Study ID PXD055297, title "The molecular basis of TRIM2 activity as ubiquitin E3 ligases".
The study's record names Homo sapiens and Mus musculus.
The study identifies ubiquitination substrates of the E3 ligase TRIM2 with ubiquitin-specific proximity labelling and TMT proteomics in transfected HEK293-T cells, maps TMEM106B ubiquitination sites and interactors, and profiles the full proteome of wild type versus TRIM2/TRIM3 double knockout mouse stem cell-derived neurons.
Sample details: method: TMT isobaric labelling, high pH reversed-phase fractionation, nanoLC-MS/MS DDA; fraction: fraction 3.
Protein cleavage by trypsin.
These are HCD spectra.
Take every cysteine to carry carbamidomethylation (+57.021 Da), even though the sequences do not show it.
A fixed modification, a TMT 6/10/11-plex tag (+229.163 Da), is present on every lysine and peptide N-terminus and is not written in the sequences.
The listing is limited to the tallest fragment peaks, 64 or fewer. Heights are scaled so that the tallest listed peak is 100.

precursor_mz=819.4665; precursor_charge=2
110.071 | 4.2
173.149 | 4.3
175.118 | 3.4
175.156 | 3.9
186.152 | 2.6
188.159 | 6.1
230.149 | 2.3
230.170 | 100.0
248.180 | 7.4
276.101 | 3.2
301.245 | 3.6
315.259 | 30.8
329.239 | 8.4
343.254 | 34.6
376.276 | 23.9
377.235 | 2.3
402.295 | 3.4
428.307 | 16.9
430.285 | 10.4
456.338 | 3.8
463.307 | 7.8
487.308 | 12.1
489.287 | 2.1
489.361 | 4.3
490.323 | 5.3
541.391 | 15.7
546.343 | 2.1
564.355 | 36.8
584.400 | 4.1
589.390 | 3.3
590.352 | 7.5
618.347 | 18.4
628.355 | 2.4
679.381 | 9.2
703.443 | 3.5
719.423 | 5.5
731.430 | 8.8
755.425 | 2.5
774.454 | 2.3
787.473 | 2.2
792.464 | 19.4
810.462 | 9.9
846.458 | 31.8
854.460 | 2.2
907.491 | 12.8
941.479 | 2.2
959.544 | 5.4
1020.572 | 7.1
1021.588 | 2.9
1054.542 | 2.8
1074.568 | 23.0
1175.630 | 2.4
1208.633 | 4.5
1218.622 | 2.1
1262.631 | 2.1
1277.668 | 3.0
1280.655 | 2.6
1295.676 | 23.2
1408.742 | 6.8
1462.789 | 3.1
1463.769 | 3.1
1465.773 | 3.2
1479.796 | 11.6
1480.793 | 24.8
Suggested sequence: ISGMIDLDTSK
Chance of being right: 0.99
Runners-up: none close
Modifications: only the fixed ones; Chemical formula: C65[13C]8H126N14[15N]2O23S; Calculated monoisotopic mass: 1636.9112 Da; Intensity explained: 70%; Bonds covered: 10 of 10; Taxon: Mus musculus; Order taken from the database: none
Fragment matches: y1 +K at 376.28 | y2 +S at 463.31 | y3 +T at 564.36 | y4 +D at 679.38 | y5 +L at 792.46 | y6 +D at 907.49 | y7 +I at 1020.57 | y9 +GM at 1208.63 | y10 +S at 1295.68 | b1 +I at 343.25 | b2 +S at 430.29 | b3 +G at 487.31 | b4 +M at 618.35 | b5 +I at 731.43 | b6 +D at 846.46 | b7 +L at 959.54 | b8 +D at 1074.57 | y3-H2O at 546.34 | y5-H2O at 774.45 | y10-H2O at 1277.67 | a1 at 315.26 | a2 at 402.30 | a4 at 590.35 | prec-H2O²⁺ at 810.46 | internal-SGM at 276.10 | intact tag at 230.17